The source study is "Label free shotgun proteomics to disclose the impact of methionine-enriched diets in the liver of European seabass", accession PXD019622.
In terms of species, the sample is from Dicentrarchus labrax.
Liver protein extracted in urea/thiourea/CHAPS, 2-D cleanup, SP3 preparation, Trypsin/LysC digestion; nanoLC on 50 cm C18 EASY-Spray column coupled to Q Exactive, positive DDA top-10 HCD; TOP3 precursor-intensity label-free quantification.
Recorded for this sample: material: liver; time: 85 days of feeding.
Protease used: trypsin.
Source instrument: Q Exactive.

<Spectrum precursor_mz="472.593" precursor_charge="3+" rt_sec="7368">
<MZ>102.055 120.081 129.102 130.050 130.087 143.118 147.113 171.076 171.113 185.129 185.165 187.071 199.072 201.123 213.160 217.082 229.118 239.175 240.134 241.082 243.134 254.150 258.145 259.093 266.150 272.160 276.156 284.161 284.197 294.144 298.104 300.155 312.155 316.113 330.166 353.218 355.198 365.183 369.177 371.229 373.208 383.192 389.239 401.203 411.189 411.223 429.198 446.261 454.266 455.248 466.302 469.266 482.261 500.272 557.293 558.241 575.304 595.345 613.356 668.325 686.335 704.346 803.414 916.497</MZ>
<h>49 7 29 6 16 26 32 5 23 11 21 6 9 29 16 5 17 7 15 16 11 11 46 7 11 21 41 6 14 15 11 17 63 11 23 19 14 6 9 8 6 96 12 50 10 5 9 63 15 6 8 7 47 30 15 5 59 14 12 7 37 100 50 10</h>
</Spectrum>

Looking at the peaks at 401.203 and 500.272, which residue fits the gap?
The distance between the peaks is 99.069, which fits the residue mass of valine (V), 99.068.

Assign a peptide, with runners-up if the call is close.
ESLAVLVEEGLEK
Assignment confidence: 0.99

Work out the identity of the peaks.
- 704.35: y6
- 383.19: b4-18
- 446.26: y4
- 312.16: b3-18
- 575.30: y5
- 401.20: b4
- 803.41: y7
- 102.06: a1
- 482.26: b5-18
- 258.15: y2-18
- 276.16: y2
- 686.34: y6-18
- 147.11: y1
- 500.27: b5
- 129.10: y1-18
- 201.12: int. SL
- 143.12: int. AV-28
- 171.11: int. AV
- 330.17: b3
- 185.17: int. VL-28
- 272.16: int. SLA
- 229.12: int. VE
- 300.16: int. EGL
- 241.08: int. EE-18
- 130.09: y1-17
- 213.16: int. VL
- 557.29: y5-18
- 595.35: b6-18
- 284.20: int. LAV
- 389.24: y3
- 613.36: b6
- 254.15: int. SLA-18
- 243.13: int. LE
- 316.11: int. EEG
- 298.10: int. EEG-18
- 185.13: int. LA
- 916.50: y8
- 429.20: int. EEGL
- 199.07: b2-18
- 371.23: y3-18
- 259.09: int. EE
- 373.21: a4
- 187.07: int. EG
- 217.08: b2

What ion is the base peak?
mz=704.346; ion=y6; description=the last 6 residues (EEGLEK), charge 1+